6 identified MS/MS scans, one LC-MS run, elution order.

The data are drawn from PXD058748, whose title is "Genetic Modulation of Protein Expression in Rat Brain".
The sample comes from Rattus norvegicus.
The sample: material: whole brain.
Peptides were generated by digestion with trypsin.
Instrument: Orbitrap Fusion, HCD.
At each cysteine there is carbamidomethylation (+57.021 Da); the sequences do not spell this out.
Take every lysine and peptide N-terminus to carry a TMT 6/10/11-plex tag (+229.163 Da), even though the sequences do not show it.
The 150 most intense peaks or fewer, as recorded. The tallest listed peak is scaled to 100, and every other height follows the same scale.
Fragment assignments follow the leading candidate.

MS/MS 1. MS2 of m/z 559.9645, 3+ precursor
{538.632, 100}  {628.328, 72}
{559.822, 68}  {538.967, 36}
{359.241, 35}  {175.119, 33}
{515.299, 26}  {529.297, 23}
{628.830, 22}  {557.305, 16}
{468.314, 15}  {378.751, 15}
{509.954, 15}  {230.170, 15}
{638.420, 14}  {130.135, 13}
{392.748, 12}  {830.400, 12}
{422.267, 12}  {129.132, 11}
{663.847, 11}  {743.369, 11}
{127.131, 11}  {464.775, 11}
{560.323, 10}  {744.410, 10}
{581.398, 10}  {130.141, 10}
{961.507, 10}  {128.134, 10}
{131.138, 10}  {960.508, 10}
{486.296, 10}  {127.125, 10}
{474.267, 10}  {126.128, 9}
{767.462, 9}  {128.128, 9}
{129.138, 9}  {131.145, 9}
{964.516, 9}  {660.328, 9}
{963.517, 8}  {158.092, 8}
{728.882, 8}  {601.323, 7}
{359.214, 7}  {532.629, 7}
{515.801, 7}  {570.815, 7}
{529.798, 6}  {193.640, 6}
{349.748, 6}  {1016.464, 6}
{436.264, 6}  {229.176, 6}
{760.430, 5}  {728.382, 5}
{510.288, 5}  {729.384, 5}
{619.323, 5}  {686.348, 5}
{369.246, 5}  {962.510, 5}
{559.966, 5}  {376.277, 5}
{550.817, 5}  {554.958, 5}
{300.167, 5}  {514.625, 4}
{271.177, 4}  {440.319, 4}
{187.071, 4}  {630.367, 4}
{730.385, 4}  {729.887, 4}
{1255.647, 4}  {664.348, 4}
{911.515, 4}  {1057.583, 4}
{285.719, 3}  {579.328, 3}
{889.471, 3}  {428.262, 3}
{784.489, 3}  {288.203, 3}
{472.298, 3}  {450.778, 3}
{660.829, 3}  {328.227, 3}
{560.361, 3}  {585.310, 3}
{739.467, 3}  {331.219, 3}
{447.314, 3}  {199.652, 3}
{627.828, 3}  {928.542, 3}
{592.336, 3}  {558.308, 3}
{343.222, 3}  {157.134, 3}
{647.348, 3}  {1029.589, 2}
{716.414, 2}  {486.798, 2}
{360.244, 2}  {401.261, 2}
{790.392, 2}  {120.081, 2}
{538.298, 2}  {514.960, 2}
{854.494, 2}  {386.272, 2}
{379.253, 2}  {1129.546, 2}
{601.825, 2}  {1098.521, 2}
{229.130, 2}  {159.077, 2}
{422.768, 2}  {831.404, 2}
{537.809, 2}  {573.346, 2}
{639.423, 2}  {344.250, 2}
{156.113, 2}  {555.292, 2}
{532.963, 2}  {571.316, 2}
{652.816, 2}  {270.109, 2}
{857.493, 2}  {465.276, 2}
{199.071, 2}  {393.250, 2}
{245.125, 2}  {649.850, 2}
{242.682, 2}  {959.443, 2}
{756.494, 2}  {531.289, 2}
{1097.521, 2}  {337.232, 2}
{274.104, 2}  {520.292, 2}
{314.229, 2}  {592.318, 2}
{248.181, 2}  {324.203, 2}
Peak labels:
y1: 175.119
y2: 288.203
y3: 359.241
y4: 474.267
b1: 386.272
b1^2+: 193.640
b4^2+: 328.227
b5: 784.489
b5^2+: 392.748
b6^2+: 436.264
b7: 928.542
b7^2+: 464.775
b8: 1057.583
b8^2+: 529.297
b10^2+: 660.328
y1-NH3: 158.092
y2-NH3: 271.177
y5-CH4SO: 557.305
y6-CH4SO: 686.348
y7-CH4SO: 743.369
y8-CH4SO: 830.400
y9-CH4SO: 959.443
y10-CH4SO: 1016.464
y11-CH4SO: 1129.546
b2-NH3: 468.314
b3-NH3: 581.398
b4-NH3: 638.420
b5-NH3: 767.462
b6-NH3: 854.494
b7-NH3: 911.515
b8-H2O^2+: 520.292
b10-CH4SO: 1255.647
a5: 756.494
a8: 1029.589
precursor-CH4SO^3+: 538.632
precursor^3+: 559.966
int. GES: 274.104
whole tag: 230.170
tag reporter: 126.128
tag reporter: 127.125
tag reporter: 127.131
tag reporter: 128.128
tag reporter: 128.134
tag reporter: 129.132
tag reporter: 129.138
tag reporter: 130.135
tag reporter: 130.141
tag reporter: 131.138
tag reporter: 131.145
y3 isotope: 360.244
b5^2+ isotope: 393.250
b7^2+ isotope: 465.276
b8^2+ isotope: 529.798
precursor-CH4SO^3+ isotope: 538.967
y5-CH4SO isotope: 558.308
b4-NH3 isotope: 639.423
b10^2+ isotope: 660.829
y8-CH4SO isotope: 831.404
Putative peptide: RVLGESGEM(ox)DALR - near certain

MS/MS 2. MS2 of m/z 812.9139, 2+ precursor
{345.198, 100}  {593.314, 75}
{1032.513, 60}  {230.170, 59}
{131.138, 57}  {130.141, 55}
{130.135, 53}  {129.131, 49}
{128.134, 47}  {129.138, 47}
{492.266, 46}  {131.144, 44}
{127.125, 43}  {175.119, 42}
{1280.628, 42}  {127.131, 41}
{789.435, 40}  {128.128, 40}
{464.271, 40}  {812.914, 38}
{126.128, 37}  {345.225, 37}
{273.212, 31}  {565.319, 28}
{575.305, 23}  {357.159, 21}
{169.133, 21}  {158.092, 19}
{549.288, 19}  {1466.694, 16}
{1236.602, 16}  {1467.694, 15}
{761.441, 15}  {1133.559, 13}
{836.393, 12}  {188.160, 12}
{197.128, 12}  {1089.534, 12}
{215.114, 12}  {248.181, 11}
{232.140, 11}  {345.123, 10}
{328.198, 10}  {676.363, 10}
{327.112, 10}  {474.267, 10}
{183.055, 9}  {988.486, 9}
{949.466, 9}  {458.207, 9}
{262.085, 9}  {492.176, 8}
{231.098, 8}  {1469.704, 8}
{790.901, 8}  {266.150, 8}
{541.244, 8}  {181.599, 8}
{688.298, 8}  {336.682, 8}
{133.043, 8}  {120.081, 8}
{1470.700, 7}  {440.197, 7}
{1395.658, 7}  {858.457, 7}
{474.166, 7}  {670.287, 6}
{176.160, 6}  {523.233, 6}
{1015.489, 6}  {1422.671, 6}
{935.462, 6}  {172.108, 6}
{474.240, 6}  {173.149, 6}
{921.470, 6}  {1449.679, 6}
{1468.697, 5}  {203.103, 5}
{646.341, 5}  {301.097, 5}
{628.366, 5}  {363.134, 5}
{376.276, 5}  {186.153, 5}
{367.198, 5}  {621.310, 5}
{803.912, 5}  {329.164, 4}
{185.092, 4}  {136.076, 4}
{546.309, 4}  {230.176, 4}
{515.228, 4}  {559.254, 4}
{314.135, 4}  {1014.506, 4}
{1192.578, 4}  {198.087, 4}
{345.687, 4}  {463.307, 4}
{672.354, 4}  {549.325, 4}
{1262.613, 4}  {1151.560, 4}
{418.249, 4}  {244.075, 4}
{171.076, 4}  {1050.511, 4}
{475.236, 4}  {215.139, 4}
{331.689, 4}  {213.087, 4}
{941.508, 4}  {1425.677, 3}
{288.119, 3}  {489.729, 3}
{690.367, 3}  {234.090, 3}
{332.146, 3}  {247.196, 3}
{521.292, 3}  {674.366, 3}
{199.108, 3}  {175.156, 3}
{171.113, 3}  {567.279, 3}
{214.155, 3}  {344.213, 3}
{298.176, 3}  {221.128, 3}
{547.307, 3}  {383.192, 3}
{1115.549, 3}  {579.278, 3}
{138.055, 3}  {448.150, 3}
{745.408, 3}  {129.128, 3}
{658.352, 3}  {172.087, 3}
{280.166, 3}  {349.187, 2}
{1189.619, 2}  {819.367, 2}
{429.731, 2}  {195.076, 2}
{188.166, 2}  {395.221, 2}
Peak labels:
y1: 175.119
y2: 232.140
y3: 345.225
y4: 474.267
y6: 676.363
y7: 836.393
y8: 935.462
y9: 1032.513
y10: 1133.559
b1: 345.198
b2: 492.266
b3: 593.314
b4: 690.367
b5: 789.435
b6: 949.466
b7: 1050.511
b8: 1151.560
y1-NH3: 158.092
y2-NH3: 215.114
y3-NH3: 328.198
y6-H2O: 658.352
y7-NH3: 819.367
y9-H2O: 1014.506
y9-NH3: 1015.489
y10-H2O: 1115.549
b4-H2O: 672.354
a2: 464.271
a3: 565.319
a5: 761.441
a6: 921.470
precursor-H2O^2+: 803.912
precursor^2+: 812.914
int. PV-CO: 169.133
int. LG: 171.113
int. TT-H2O: 185.092
int. PV: 197.128
int. TP: 199.108
int. TT: 203.103
int. TE-H2O: 213.087
int. TE: 231.098
int. CT-CO: 234.090
int. CT-H2O: 244.075
int. CT: 262.085
int. TPV-H2O: 280.166
int. TPV: 298.176
int. TTE-H2O: 314.135
int. TTE: 332.146
int. CTT-H2O: 345.123
int. PVC: 357.159
int. CTT: 363.134
int. TPVC: 458.207
int. CTTE: 492.176
int. PVCTT: 559.254
int. PVCTTE: 688.298
immonium F: 120.081
immonium C(cam): 133.043
whole tag: 230.170
tag reporter: 126.128
tag reporter: 127.125
tag reporter: 127.131
tag reporter: 128.128
tag reporter: 128.134
tag reporter: 129.128
tag reporter: 129.131
tag reporter: 129.138
tag reporter: 130.135
tag reporter: 130.141
tag reporter: 131.138
tag reporter: 131.144
Putative peptide: DFTPVCTTELGR - near certain

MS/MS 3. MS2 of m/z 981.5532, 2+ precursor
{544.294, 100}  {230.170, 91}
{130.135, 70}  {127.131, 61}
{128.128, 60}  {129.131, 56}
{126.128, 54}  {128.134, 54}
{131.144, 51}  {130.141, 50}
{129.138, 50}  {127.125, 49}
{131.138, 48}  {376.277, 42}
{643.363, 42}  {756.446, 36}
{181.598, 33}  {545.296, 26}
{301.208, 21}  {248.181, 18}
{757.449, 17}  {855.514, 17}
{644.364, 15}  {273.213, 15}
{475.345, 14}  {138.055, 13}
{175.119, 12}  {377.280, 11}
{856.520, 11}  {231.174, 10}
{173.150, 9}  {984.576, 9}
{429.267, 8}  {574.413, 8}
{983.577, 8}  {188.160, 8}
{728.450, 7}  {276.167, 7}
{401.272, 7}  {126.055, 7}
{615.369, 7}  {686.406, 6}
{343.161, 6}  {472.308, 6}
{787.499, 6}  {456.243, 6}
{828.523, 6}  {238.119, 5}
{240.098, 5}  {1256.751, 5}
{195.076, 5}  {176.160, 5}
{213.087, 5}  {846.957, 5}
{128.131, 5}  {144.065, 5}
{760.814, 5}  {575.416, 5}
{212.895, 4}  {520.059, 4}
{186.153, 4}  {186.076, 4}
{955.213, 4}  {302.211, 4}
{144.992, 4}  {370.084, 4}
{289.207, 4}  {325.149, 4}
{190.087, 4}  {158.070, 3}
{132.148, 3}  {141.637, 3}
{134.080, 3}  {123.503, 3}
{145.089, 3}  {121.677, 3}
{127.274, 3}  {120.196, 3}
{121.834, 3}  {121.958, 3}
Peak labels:
y1: 376.277
y2: 475.345
y3: 574.413
b1: 301.208
b2: 429.267
b3: 544.294
b4: 643.363
b5: 756.446
b6: 855.514
b7: 983.577
a1: 273.213
a2: 401.272
a4: 615.369
a5: 728.450
int. QDV: 343.161
int. QDVL: 456.243
whole tag: 230.170
tag reporter: 126.128
tag reporter: 127.125
tag reporter: 127.131
tag reporter: 128.128
tag reporter: 128.131
tag reporter: 128.134
tag reporter: 129.131
tag reporter: 129.138
tag reporter: 130.135
tag reporter: 130.141
tag reporter: 131.138
tag reporter: 131.144
tag reporter isotope: 132.148
whole tag isotope: 231.174
b1 isotope: 302.211
y1 isotope: 377.280
b3 isotope: 545.296
y3 isotope: 575.416
b4 isotope: 644.364
b5 isotope: 757.449
b6 isotope: 856.520
b7 isotope: 984.576
Putative peptide: AQDVLVQEM(ox)EVVK - near certain

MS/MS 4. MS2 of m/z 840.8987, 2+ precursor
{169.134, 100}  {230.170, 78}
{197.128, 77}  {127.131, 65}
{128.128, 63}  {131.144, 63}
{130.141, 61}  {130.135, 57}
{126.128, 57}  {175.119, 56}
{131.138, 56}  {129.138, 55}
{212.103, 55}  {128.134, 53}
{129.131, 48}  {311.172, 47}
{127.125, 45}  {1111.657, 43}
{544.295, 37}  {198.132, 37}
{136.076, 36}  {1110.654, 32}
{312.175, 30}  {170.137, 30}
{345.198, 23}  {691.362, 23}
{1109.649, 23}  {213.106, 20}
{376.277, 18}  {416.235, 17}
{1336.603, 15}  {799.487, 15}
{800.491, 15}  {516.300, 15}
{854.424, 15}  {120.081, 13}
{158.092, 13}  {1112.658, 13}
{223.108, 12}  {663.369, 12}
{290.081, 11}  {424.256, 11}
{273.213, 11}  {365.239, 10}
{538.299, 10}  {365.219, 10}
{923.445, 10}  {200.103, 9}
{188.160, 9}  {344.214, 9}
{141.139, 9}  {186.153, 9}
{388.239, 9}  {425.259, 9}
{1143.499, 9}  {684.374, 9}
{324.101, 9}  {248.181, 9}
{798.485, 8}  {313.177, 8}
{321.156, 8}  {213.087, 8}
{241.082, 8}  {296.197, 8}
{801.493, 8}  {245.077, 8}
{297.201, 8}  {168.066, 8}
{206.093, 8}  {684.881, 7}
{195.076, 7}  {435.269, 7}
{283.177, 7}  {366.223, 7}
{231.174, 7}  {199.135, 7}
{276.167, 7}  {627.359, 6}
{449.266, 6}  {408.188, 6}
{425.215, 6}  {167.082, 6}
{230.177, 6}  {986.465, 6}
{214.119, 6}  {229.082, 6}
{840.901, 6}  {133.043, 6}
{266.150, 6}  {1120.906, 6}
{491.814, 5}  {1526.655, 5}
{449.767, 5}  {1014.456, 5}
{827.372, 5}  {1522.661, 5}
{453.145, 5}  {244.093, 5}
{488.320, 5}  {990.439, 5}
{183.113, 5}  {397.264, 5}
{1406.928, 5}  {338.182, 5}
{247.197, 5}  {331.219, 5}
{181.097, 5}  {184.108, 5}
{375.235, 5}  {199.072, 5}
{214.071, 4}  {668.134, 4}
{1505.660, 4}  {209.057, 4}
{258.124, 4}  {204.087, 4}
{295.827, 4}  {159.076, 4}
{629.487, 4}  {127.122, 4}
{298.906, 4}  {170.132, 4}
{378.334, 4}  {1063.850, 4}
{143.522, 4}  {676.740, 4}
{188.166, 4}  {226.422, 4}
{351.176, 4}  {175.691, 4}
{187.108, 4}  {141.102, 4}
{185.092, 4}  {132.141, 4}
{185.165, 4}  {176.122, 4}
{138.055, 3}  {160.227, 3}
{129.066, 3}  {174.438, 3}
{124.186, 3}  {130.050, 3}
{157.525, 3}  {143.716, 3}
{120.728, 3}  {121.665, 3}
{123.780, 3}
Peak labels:
y1: 175.119
y2: 338.182
y3: 425.215
y4: 538.299
y6: 827.372
y7: 990.439
y10: 1336.603
b1: 345.198
b2: 416.235
b3: 544.295
b4: 691.362
b5: 854.424
b6: 1014.456
b7: 1143.499
y1-NH3: 158.092
y2-NH3: 321.156
y3-NH3: 408.188
a2: 388.239
a3: 516.300
a4: 663.369
a6: 986.465
precursor^2+: 840.901
int. YCE: 453.145
immonium F: 120.081
immonium C(cam): 133.043
immonium Y: 136.076
whole tag: 230.170
tag reporter: 126.128
tag reporter: 127.122
tag reporter: 127.125
tag reporter: 127.131
tag reporter: 128.128
tag reporter: 128.134
tag reporter: 129.131
tag reporter: 129.138
tag reporter: 130.135
tag reporter: 130.141
tag reporter: 131.138
tag reporter: 131.144
tag reporter isotope: 132.141
y1 isotope: 176.122
whole tag isotope: 231.174
Putative peptide: DAQFYCELSYR - near certain

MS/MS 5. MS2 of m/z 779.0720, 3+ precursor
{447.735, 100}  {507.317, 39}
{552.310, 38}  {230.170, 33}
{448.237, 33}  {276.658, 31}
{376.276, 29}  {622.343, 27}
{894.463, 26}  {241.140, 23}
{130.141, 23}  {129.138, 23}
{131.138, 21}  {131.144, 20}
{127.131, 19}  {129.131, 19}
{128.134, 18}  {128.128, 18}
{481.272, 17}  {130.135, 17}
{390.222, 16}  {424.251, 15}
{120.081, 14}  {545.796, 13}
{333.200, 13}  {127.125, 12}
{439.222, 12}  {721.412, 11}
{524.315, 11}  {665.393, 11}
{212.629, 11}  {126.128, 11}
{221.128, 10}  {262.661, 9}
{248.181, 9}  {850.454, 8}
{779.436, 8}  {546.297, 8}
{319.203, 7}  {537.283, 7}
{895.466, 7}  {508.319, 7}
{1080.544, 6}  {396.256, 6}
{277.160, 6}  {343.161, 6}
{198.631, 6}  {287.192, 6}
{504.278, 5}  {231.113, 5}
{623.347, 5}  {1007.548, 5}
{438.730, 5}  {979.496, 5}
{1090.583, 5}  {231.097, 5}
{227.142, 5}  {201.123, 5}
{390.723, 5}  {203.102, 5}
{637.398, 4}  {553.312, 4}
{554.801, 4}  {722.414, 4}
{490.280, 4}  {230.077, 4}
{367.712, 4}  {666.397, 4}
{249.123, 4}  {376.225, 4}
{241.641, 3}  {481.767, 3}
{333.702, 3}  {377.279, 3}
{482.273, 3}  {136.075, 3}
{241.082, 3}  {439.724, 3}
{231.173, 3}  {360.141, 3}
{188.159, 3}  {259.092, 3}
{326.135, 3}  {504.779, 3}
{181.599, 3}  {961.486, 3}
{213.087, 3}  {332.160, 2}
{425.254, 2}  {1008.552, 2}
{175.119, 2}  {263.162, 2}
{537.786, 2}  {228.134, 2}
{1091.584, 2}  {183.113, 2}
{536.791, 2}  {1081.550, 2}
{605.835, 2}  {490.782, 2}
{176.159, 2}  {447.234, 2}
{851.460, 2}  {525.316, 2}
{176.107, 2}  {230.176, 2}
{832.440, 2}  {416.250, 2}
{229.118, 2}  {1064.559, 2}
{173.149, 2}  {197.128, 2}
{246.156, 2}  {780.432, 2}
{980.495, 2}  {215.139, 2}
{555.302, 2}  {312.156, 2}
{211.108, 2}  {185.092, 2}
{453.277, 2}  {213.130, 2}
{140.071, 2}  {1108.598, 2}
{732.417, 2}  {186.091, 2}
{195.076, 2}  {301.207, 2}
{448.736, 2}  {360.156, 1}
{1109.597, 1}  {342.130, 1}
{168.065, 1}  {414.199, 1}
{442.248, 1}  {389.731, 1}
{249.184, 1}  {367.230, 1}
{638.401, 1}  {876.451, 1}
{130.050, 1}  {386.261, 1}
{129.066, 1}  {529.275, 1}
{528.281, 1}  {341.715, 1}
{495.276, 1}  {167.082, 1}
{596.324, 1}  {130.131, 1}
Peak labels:
y1: 376.276
y2: 507.317
y3: 622.343
y4: 721.412
y5: 850.454
y6: 979.496
y7: 1080.544
b1: 287.192
b2: 424.251
b2^2+: 212.629
b3: 481.272
b3^2+: 241.140
b4: 552.310
b4^2+: 276.658
b5: 665.393
b5^2+: 333.200
b6^2+: 390.222
b7: 894.463
b7^2+: 447.735
b8: 1007.548
b8^2+: 504.278
b9: 1108.598
b9^2+: 554.801
y5-H2O: 832.440
y6-H2O: 961.486
b7-H2O: 876.451
b7-H2O^2+: 438.730
b7-NH3^2+: 439.222
b8-H2O^2+: 495.276
b9-H2O: 1090.583
b9-H2O^2+: 545.796
a2: 396.256
a3: 453.277
a4: 524.315
a5: 637.398
int. GA: 129.066
int. LT-H2O: 197.128
int. DL-CO: 201.123
int. TE-CO: 203.102
int. TE-H2O: 213.087
int. LT: 215.139
int. TF-CO: 221.128
int. LN: 228.134
int. DL: 229.118
int. ND: 230.077
int. TE: 231.097
int. TF-H2O: 231.113
int. EE-H2O: 241.082
int. TF: 249.123
int. EE: 259.092
int. TEE-H2O: 342.130
int. LND: 343.161
int. TEE: 360.141
int. ALND: 414.199
immonium F: 120.081
whole tag: 230.170
tag reporter: 126.128
tag reporter: 127.125
tag reporter: 127.131
tag reporter: 128.128
tag reporter: 128.134
tag reporter: 129.131
tag reporter: 129.138
tag reporter: 130.131
tag reporter: 130.135
tag reporter: 130.141
tag reporter: 131.138
tag reporter: 131.144
b2^2+ isotope: 213.130
b3^2+ isotope: 241.641
b4^2+ isotope: 277.160
b5^2+ isotope: 333.702
y1 isotope: 377.279
b6^2+ isotope: 390.723
b2 isotope: 425.254
b7-NH3^2+ isotope: 439.724
b7^2+ isotope: 448.237
b7^2+ 2nd isotope: 448.736
b3 isotope: 482.273
b8^2+ isotope: 504.779
y2 isotope: 508.319
a4 isotope: 525.316
b9-H2O^2+ isotope: 546.297
b4 isotope: 553.312
b9^2+ isotope: 555.302
y3 isotope: 623.347
a5 isotope: 638.401
b5 isotope: 666.397
y4 isotope: 722.414
y5 isotope: 851.460
b7 isotope: 895.466
y6 isotope: 980.495
b8 isotope: 1008.552
y7 isotope: 1081.550
b9-H2O isotope: 1091.584
b9 isotope: 1109.597
Putative peptide: GHGALNDLTFTEEVDMK - near certain

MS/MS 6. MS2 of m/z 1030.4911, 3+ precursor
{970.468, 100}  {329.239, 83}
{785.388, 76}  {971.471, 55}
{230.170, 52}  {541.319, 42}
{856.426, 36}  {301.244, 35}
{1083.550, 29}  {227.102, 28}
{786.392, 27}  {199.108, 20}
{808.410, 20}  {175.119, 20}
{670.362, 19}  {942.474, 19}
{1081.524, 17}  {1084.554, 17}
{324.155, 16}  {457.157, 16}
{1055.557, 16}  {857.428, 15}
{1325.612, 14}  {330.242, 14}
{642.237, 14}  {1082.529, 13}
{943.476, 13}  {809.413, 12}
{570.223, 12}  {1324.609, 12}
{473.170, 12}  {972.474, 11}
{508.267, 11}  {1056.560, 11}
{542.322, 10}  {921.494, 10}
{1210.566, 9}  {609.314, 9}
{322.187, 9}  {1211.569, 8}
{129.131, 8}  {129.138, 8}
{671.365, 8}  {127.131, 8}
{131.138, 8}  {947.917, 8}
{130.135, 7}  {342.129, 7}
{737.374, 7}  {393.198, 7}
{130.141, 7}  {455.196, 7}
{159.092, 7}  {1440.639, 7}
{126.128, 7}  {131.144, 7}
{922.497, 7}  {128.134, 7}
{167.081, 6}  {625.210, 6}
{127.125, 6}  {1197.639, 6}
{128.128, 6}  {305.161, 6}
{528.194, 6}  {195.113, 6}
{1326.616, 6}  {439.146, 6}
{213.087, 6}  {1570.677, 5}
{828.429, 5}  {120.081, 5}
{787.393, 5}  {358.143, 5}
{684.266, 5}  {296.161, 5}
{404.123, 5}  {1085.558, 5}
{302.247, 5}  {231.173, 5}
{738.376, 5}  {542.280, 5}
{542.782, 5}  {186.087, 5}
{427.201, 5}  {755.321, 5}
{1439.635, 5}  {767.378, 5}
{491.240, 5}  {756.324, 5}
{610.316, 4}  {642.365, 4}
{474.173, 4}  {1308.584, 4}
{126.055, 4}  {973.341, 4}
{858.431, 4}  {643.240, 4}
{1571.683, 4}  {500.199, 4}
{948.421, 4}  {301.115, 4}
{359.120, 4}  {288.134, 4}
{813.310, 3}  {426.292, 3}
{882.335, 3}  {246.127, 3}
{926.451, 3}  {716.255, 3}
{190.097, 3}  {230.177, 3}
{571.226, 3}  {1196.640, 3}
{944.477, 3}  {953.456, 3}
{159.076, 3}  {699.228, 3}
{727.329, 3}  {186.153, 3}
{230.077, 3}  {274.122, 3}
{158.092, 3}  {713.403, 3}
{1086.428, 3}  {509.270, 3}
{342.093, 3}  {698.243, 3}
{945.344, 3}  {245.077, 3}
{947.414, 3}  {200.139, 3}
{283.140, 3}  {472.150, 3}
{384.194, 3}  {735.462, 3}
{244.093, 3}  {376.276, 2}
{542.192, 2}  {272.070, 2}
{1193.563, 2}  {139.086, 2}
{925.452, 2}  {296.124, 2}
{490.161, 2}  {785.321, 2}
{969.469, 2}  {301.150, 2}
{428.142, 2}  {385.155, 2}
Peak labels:
y1: 175.119
y2: 322.187
y3: 508.267
y4: 609.314
y4^2+: 305.161
y5: 737.374
y6: 808.410
y7: 921.494
y8: 1081.524
y9: 1210.566
y10: 1324.609
y11: 1439.635
y12: 1570.677
y15^2+: 947.414
b1: 329.239
b2: 426.292
b3: 541.319
b4: 670.362
b5: 785.388
b6: 856.426
b7: 970.468
b8: 1083.550
b9: 1196.640
y1-NH3: 158.092
y3-NH3: 491.240
b5-H2O: 767.378
a1: 301.244
a4: 642.365
a6: 828.429
a7: 942.474
a8: 1055.557
int. AN: 186.087
int. PP: 195.113
int. PE-CO: 199.108
int. PD: 213.087
int. PE: 227.102
int. DN: 230.077
int. NE: 244.093
int. DE: 245.077
int. CI-CO: 246.127
int. CI: 274.122
int. AQT-H2O: 283.140
int. TW: 288.134
int. DAN: 301.115
int. AQT: 301.150
int. PPE: 324.155
int. PDE: 342.129
int. PEM: 358.143
int. DNE: 359.120
int. NEC: 404.123
int. PPEM: 455.196
int. PDED: 457.157
int. PEMD: 473.170
int. EMDN: 490.161
int. PDEDA: 528.194
int. PPEMD: 570.223
int. PDEDAN: 642.237
int. PPEMDN: 684.266
int. PEMDNE: 716.255
immonium F: 120.081
immonium W: 159.092
whole tag: 230.170
tag reporter: 126.128
tag reporter: 127.125
tag reporter: 127.131
tag reporter: 128.128
tag reporter: 128.134
tag reporter: 129.131
tag reporter: 129.138
tag reporter: 130.135
tag reporter: 130.141
tag reporter: 131.138
tag reporter: 131.144
whole tag isotope: 231.173
a1 isotope: 302.247
b1 isotope: 330.242
int. PEMD isotope: 474.173
y3 isotope: 509.270
b3 isotope: 542.322
int. PPEMD isotope: 571.226
y4 isotope: 610.316
int. PDEDAN isotope: 643.240
b4 isotope: 671.365
y5 isotope: 738.376
b5 isotope: 786.392
b5 2nd isotope: 787.393
y6 isotope: 809.413
b6 isotope: 857.428
b6 2nd isotope: 858.431
y7 isotope: 922.497
a7 isotope: 943.476
a7 2nd isotope: 944.477
b7 isotope: 971.471
b7 2nd isotope: 972.474
a8 isotope: 1056.560
y8 isotope: 1082.529
b8 isotope: 1084.554
b8 2nd isotope: 1085.558
y9 isotope: 1211.569
y10 isotope: 1325.612
y10 2nd isotope: 1326.616
y11 isotope: 1440.639
y12 isotope: 1571.683
Putative peptide: VPDEDANLIPPEMDNECIAQTWFR - near certain